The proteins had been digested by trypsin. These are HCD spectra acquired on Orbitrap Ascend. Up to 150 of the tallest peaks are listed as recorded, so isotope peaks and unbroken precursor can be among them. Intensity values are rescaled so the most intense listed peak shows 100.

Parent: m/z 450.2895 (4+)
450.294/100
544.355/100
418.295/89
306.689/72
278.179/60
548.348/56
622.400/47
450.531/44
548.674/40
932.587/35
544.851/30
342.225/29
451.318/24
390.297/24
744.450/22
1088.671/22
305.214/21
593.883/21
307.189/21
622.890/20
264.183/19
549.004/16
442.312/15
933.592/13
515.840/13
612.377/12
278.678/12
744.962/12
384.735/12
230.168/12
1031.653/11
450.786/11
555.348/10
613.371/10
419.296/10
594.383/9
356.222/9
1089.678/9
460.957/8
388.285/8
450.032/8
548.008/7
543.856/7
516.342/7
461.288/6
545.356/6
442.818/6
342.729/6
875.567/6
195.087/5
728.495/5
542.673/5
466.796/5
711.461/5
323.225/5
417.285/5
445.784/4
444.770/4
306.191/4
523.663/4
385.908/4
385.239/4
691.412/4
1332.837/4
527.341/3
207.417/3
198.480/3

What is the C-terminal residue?
Lysine [K].

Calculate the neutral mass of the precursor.
In daltons, 1797.129, from (m/z − 1.00728) × 4.

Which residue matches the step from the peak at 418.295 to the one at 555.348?
The interval measures 137.053 and matches histidine (H), residue mass 137.059.

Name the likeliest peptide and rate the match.
(+304.21)-IHGVGFK(+304.21)K(+304.21)
Match confidence: 0.99
Runners-up: n/a

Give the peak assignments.
195.087 [internal-HG], 278.179 [b2++], 278.678 [b2++ iso1], 305.214 [tag ion], 306.689 [b3++], 307.189 [b3++ iso1], 356.222 [b4++], 384.735 [b5++], 385.239 [b5++ iso1], 390.297 [a1], 418.295 [b1], 419.296 [b1 iso1], 442.312 [y2++], 445.784 [parent-H2O++++], 460.957 [y7+++], 461.288 [y7+++ iso1], 515.840 [y3++], 516.342 [y3++ iso1], 544.355 [y4++], 544.851 [y4++ iso1], 545.356 [y4++ iso2], 555.348 [b2], 593.883 [y5++], 594.383 [y5++ iso1], 612.377 [b3], 622.400 [y6++]

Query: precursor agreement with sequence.
m/z calculated: 450.2934. Resulting error: -8.8 ppm.

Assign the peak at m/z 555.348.
m/z 555.348 is identified as b2, representing the first 2 residues (IH), charge 1+.

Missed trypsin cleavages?
The missed-cleavage count is 1, with no cut after K7.